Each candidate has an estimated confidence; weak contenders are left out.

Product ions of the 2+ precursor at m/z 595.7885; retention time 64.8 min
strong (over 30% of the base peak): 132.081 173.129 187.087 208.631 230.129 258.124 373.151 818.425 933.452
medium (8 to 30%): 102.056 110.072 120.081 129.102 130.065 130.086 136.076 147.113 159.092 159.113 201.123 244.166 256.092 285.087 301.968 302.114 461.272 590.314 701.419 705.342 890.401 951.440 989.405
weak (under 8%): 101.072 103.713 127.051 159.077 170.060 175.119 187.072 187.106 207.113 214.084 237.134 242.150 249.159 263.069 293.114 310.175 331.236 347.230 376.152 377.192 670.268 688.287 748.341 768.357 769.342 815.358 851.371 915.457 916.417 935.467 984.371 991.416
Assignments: 102.06 Imm-E | 129.10 y1-H2O | 130.09 y1-NH3 | 147.11 y1 | 159.09 Imm-W | 173.13 int. TV-CO | 201.12 int. TV | 230.13 a2 | 258.12 b2 | 302.11 int. WD | 347.23 y3 | 373.15 b3 | 461.27 y4 | 590.31 y5 | 705.34 y6 | 818.43 y7 | 933.45 y8
Likeliest peptide: AWDLDENTVK, 0.99
Elemental formula: C52H79N13O19 | Calculated mass: 1189.5615 Da | Mass error: +0.8 ppm | Explained intensity: 53% | Bonds covered: 7 of 9

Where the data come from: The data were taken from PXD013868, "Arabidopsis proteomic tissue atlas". The sample is from Arabidopsis thaliana. Conditions of this sample: strain: Columbia-0; genotype: wild type. Proteolysis: trypsin. Setup: Q Exactive HF, HCD.